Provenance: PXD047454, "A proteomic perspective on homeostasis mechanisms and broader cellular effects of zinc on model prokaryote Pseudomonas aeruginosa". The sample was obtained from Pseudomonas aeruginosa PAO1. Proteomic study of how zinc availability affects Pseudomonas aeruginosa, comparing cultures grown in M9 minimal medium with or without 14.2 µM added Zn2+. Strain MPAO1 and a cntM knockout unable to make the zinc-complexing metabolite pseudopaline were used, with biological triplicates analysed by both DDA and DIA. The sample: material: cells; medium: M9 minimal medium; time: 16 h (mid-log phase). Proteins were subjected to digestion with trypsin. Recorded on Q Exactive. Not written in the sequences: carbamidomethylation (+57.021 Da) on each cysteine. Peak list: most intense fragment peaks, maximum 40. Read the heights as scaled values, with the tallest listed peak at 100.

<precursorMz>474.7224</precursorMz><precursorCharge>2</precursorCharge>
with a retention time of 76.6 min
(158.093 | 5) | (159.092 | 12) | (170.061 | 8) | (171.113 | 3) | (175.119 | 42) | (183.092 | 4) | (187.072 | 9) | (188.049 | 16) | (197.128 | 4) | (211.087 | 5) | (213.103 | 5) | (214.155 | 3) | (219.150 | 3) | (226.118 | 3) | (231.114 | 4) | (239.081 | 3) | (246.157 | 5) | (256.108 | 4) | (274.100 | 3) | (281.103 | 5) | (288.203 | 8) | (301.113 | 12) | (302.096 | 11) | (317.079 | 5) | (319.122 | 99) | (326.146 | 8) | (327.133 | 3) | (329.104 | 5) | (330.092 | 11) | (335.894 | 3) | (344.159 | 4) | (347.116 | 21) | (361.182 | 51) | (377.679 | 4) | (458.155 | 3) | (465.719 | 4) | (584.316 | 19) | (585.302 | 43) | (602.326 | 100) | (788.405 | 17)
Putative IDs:
* CWQLGER, probability 0.98
Molecular formula: C40H61N13O12S
Calculated mass: 947.4283 Da
Matched intensity: 75%
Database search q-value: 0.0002
From protein: Phosphoribosylformylglycinamidine synthase (purL, Q9HXN2)
Measured neutral mass: 947.430 Da
Ions assigned: 158.093 (y1-17), 159.092 (imm(W)), 171.113 (internal LG), 175.119 (y1), 187.072 (internal GE), 319.122 (a2), 329.104 (b2-18), 344.159 (y3-17), 347.116 (b2), 361.182 (y3), 465.719 (p-18^2+), 584.316 (y5-18), 585.302 (y5-17), 602.326 (y5), 788.405 (y6)